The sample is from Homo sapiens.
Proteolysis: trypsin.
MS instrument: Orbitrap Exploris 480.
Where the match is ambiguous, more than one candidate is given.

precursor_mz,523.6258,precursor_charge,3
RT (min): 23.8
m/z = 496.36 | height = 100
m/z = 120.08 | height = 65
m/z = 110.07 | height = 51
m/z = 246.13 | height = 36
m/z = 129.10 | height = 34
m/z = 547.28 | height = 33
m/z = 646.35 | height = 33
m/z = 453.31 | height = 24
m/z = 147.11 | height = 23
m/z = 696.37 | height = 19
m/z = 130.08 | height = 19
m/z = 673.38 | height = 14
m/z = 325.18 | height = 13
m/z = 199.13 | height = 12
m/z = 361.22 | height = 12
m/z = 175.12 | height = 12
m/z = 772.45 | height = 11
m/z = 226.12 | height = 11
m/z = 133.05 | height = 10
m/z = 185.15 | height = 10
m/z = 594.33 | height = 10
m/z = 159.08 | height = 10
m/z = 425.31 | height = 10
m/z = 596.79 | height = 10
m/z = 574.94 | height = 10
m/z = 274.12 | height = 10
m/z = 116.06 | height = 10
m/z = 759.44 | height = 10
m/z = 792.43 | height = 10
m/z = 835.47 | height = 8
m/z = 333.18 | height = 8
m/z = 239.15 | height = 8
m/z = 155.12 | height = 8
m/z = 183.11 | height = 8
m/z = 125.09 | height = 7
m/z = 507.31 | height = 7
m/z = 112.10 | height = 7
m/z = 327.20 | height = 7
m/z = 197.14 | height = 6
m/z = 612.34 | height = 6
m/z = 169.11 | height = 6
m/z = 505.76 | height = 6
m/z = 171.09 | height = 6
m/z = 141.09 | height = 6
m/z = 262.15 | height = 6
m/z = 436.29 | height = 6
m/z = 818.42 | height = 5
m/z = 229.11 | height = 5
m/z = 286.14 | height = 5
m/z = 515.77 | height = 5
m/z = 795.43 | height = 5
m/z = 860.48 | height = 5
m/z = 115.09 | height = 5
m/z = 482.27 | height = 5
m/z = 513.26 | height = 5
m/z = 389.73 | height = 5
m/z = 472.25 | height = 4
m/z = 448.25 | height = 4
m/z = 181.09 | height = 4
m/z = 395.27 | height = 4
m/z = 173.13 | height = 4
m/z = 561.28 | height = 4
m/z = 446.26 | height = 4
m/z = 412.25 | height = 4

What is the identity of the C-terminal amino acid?
The residue is arginine (R).

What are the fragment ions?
{"y1 +R": 175.12, "y2 +S": 262.15, "y3 +V": 361.22, "y4 +E[+57.0215]": 547.28, "y5 +V": 646.35, "y6 +L": 759.44, "y7 +T": 860.48, "b6": 612.34, "b6-H2O": 594.33, "b8-H2O": 792.43}

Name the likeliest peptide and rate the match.
VPQVSTPTLVE[+57.0215]VSR
Confidence in the match: 90%
Also possible: n/a

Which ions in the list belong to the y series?
y1, y2, y3, y4, y5, y6 and y7.